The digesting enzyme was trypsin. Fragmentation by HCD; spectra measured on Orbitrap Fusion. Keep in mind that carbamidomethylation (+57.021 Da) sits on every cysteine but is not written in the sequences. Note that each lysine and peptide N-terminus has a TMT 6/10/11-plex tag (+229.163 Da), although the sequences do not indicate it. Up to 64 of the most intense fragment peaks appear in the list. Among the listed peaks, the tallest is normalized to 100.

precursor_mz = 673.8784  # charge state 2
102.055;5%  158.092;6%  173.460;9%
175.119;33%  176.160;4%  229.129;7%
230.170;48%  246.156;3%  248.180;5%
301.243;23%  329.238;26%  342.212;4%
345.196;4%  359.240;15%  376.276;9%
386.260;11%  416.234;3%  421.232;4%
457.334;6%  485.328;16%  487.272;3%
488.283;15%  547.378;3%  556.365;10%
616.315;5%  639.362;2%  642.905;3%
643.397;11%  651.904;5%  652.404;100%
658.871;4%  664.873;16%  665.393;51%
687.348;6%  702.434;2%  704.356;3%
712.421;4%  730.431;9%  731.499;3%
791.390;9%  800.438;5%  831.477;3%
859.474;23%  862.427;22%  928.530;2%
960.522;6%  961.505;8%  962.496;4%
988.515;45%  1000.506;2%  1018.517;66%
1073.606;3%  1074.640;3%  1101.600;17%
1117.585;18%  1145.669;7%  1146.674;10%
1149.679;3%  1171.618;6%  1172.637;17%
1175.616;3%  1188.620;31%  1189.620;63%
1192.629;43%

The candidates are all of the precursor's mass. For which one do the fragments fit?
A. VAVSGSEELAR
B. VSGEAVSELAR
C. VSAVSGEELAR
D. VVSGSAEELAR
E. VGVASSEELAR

Option E.

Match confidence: near certain
Peak assignments:
102.055  imm(E)
158.092  y1-NH3
175.119  y1
229.129  y2-NH3
230.170  whole tag
246.156  y2
301.243  a1
329.238  b1
342.212  y3-NH3
359.240  y3
386.260  b2
457.334  a3
485.328  b3
488.283  y4
556.365  b4
643.397  b5
664.873  p-H2O(2+)
702.434  a6
704.356  y6
712.421  b6-H2O
730.431  b6
791.390  y7
831.477  a7
859.474  b7
862.427  y8
960.522  a8
988.515  b8
1000.506  y10-H2O
1018.517  y10
1073.606  a9
1101.600  b9
1172.637  b10